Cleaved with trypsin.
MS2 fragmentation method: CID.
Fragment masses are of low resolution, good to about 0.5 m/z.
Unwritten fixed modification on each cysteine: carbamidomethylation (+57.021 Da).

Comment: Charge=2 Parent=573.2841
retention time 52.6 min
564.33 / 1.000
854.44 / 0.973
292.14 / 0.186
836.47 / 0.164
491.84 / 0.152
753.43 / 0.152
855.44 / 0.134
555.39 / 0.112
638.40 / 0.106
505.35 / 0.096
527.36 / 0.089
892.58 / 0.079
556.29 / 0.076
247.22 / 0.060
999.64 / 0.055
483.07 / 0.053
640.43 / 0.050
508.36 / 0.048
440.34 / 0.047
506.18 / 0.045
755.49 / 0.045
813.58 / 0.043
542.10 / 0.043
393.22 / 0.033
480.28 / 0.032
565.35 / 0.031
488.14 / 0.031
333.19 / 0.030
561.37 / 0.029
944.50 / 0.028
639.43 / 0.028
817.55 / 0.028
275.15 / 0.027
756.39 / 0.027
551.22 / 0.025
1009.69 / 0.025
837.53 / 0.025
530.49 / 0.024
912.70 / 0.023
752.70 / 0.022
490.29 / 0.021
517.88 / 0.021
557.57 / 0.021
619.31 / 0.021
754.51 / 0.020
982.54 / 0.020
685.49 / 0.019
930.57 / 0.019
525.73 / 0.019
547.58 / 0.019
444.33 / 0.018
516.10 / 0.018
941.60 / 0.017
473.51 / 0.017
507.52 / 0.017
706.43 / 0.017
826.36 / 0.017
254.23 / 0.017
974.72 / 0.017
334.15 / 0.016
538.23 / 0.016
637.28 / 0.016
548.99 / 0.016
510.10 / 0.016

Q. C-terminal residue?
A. The residue is lysine (K).

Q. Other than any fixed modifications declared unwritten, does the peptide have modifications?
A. None to report.

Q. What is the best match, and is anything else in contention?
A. {"YKTDASFWK": "99%"}

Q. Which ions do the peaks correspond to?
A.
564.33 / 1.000 p-H2O++
854.44 / 0.973 y7
292.14 / 0.186 b2
836.47 / 0.164 y7-H2O
491.84 / 0.152 y8++
753.43 / 0.152 y6
855.44 / 0.134 y7 isotope
555.39 / 0.112 ?
638.40 / 0.106 y5
505.35 / 0.096 ?
527.36 / 0.089 ?
892.58 / 0.079 ?
556.29 / 0.076 ?
247.22 / 0.060 ?
999.64 / 0.055 b8
483.07 / 0.053 ?
640.43 / 0.050 ?
508.36 / 0.048 b4
440.34 / 0.047 ?
506.18 / 0.045 ?
755.49 / 0.045 ?
813.58 / 0.043 b7
542.10 / 0.043 ?
393.22 / 0.033 b3
480.28 / 0.032 y3
565.35 / 0.031 ?
488.14 / 0.031 ?
333.19 / 0.030 y2
561.37 / 0.029 b5-H2O
944.50 / 0.028 ?
639.43 / 0.028 y5 isotope
817.55 / 0.028 ?
275.15 / 0.027 b2-NH3
756.39 / 0.027 ?
551.22 / 0.025 ?
1009.69 / 0.025 ?
837.53 / 0.025 ?
530.49 / 0.024 ?
912.70 / 0.023 ?
752.70 / 0.022 ?
490.29 / 0.021 b4-H2O
517.88 / 0.021 ?
557.57 / 0.021 ?
619.31 / 0.021 ?
754.51 / 0.020 y6 isotope
982.54 / 0.020 ?
685.49 / 0.019 ?
930.57 / 0.019 ?
525.73 / 0.019 ?
547.58 / 0.019 ?
444.33 / 0.018 ?
516.10 / 0.018 ?
941.60 / 0.017 ?
473.51 / 0.017 ?
507.52 / 0.017 ?
706.43 / 0.017 ?
826.36 / 0.017 ?
254.23 / 0.017 ?
974.72 / 0.017 ?
334.15 / 0.016 ?
538.23 / 0.016 ?
637.28 / 0.016 ?
548.99 / 0.016 ?
510.10 / 0.016 ?

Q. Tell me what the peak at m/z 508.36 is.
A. m/z 508.36 is assigned as b4, that is, the first 4 residues (YKTD), charge 1+.

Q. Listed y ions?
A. y2, y3, y5, y6, y7 and y8.

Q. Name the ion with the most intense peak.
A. The peak at m/z 564.33 is p-H2O++: the whole peptide after loss of water.